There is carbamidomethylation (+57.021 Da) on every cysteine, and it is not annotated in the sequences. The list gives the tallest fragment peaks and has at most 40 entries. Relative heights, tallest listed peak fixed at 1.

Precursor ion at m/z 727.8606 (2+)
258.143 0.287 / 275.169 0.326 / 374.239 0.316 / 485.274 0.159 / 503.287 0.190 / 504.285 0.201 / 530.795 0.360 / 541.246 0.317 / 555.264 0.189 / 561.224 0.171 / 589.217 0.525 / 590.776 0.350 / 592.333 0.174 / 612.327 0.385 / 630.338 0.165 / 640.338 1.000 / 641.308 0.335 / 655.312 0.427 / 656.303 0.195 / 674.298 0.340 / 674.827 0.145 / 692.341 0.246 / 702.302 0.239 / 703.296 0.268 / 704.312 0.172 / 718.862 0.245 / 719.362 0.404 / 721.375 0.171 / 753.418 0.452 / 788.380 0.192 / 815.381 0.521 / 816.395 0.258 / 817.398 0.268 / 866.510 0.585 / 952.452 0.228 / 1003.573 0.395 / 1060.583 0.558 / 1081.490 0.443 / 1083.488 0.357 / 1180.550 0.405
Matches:
#1 ACYGHLLHEVQK (prob. 99%)
Modified residues: only the fixed ones
Theoretical neutral mass: 1453.7136 Da
Cleavages seen: 10 of 11
Protein match: Stabilin-1 (STAB1, Q9NY15)
Residues: 354-365
Taxon: Homo sapiens
Order taken from the database: Q11-K12
Ions assigned: 258.14 [y2-NH3], 275.17 [y2], 374.24 [y3], 485.27 [y4-H2O], 503.29 [y4], 530.80 [y9^2], 541.25 [b9^2], 561.22 [a5], 589.22 [b5], 590.78 [b10^2], 612.33 [y10^2], 640.34 [y5], 692.34 [y11^2], 702.30 [b6], 718.86 [prec-H2O^2], 719.36 [prec-H2O^2 13C], 753.42 [y6], 815.38 [b7], 866.51 [y7], 952.45 [b8], 1003.57 [y8], 1060.58 [y9], 1081.49 [b9], 1180.55 [b10]

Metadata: The material is from Homo sapiens. Sample details: material: esophagogastric junction tissue. Protease: trypsin. The mass spectrometer used for acquisition was autoflex.